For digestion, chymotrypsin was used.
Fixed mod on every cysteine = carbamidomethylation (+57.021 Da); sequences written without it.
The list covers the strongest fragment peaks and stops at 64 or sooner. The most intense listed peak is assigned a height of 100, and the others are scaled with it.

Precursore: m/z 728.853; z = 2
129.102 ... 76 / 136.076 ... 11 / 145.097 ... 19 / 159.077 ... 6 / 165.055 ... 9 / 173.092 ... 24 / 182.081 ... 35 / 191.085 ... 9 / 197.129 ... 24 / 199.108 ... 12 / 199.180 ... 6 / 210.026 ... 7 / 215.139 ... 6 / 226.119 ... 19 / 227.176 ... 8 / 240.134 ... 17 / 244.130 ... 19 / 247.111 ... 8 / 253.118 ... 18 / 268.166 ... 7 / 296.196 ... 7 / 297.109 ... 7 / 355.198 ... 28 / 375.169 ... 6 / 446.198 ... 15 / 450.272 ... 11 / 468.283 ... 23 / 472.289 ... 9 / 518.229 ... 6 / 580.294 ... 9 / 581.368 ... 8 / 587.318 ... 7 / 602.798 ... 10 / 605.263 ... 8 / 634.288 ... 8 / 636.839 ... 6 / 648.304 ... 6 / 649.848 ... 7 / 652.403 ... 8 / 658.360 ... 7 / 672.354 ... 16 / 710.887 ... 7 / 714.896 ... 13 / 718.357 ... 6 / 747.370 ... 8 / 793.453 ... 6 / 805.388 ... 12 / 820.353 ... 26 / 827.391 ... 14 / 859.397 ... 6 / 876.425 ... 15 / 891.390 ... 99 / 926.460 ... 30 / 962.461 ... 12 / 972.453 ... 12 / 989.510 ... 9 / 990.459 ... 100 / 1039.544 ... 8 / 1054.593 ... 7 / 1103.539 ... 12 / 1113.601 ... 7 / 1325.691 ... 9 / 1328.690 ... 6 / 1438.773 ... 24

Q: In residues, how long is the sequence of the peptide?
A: A total of 14 residues.

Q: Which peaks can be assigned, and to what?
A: 182.081 -> y1 | 253.118 -> y2 | 648.304 -> b6 | 820.353 -> b8 | 891.390 -> b9 | 446.198 -> b9^2 | 990.459 -> b10 | 1103.539 -> b11 | 602.798 -> b12^2 | 827.391 -> b9-CH4SO | 926.460 -> b10-CH4SO | 972.453 -> b10-H2O | 1039.544 -> b11-CH4SO | 962.461 -> a10 | 136.076 -> imm(Y)

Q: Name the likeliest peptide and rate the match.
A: KAAM[Oxidation]TEGDAVITAY
Certainty: near certain

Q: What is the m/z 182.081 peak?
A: m/z 182.081 is assigned as y1, that is, the last residue (Y), charge 1+.

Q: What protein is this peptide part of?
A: Probable pyruvate dehydrogenase E1 component subunit alpha, mitochondrial (pdha-1, P52899), residues 99 to 112.